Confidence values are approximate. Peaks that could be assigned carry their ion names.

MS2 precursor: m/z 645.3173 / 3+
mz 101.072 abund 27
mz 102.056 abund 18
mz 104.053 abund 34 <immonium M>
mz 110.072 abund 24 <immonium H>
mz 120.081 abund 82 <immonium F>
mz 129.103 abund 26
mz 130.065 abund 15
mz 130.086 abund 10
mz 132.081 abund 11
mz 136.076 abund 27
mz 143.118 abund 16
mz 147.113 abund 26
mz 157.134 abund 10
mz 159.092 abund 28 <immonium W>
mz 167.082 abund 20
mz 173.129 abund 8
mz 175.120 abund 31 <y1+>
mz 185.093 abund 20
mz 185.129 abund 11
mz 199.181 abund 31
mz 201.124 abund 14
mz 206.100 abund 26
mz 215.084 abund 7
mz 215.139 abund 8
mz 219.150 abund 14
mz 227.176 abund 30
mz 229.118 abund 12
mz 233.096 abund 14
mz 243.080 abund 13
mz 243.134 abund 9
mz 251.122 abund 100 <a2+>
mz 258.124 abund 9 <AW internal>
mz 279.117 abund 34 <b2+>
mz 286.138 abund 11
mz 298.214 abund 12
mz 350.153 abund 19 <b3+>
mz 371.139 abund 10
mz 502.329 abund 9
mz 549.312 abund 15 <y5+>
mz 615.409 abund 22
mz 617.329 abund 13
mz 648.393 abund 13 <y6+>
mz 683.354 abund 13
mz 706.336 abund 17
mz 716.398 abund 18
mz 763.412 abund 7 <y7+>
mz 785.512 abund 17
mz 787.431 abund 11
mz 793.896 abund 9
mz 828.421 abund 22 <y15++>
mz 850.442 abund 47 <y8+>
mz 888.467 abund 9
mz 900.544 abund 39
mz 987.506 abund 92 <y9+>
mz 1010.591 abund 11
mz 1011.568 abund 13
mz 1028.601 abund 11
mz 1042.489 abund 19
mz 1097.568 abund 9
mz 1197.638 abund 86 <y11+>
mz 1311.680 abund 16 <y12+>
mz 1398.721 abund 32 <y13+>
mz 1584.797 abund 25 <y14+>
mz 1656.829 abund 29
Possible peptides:
1. MFAWSNPLHSDVFGAVR (0.99)
Monoisotopic mass: 1932.9305 Da | Explained intensity: 50% | Backbone bonds with an ion: 11 of 16 | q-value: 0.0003 | Measured neutral mass: 1932.930 Da

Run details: The specimen is from Trypanosoma brucei. Experimental condition: material: cells; time: bloodstream form. Proteins were subjected to digestion with trypsin. Mass spectrometer: Q Exactive. Fragment peaks have been charge-reduced to 1+ wherever their charge could be determined.